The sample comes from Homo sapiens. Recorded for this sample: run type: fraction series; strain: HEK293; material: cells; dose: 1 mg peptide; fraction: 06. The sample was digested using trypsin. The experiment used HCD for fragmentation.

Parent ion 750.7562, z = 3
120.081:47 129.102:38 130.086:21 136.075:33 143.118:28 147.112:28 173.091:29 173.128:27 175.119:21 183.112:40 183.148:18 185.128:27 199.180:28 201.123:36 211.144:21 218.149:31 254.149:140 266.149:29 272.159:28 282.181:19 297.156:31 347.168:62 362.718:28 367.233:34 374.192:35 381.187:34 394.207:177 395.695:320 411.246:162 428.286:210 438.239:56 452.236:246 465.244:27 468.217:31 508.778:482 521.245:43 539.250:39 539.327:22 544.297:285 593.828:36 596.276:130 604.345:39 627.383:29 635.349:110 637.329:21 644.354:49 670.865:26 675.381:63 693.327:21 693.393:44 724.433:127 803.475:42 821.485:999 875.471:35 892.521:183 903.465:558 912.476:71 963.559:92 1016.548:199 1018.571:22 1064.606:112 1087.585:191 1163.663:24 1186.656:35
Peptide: [Carbamyl]-SLHSAGPPLLAVTAAPPAQPLAK (confidence 99%)
Modifications: carbamylation on the N-terminus; Theoretical neutral mass: 2249.2532 Da; Precursor error: -2.9 ppm; Share of listed intensity explained: 89%; Bond coverage: 18 of 22; From protein: Bromodomain-containing protein 2 (BRD2, P25440); Protein positions: 253-275; Species: Homo sapiens; Precursor neutral mass: 2249.247 Da; Order not shown by the fragments: S1-H3, A18-Q19, P20-L21
Fragment ions: 129.102 -> y1-H2O; 130.086 -> y1-NH3; 147.112 -> y1; 173.091 -> internal TA; 183.148 -> internal PL-CO; 185.128 -> internal LA; 201.123 -> y2-NH3; 211.144 -> internal PL; 218.149 -> y2; 254.149 -> internal AVT-H2O; 266.149 -> internal APP; 272.159 -> internal AVT; 282.181 -> internal PLA; 297.156 -> internal PAQ; 347.168 -> b7++; 362.718 -> y7++; 381.187 -> b3; 394.207 -> internal PPAQ; 395.695 -> b8++; 411.246 -> y8++; 428.286 -> y4; 452.236 -> b9++; 468.217 -> b4; 508.778 -> b10++; 521.245 -> b5-H2O; 539.250 -> b5; 544.297 -> b11++; 593.828 -> b12++; 596.276 -> b6; 604.345 -> internal PPAQPL; 627.383 -> y6; 635.349 -> b13-H2O++; 644.354 -> b13++; 670.865 -> b14-H2O++; 693.327 -> b7; 724.433 -> y7; 821.485 -> y8; 875.471 -> a9; 892.521 -> y9; 903.465 -> b9; 963.559 -> y10; 1016.548 -> b10; 1064.606 -> y11; 1087.585 -> b11; 1163.663 -> y12; 1186.656 -> b12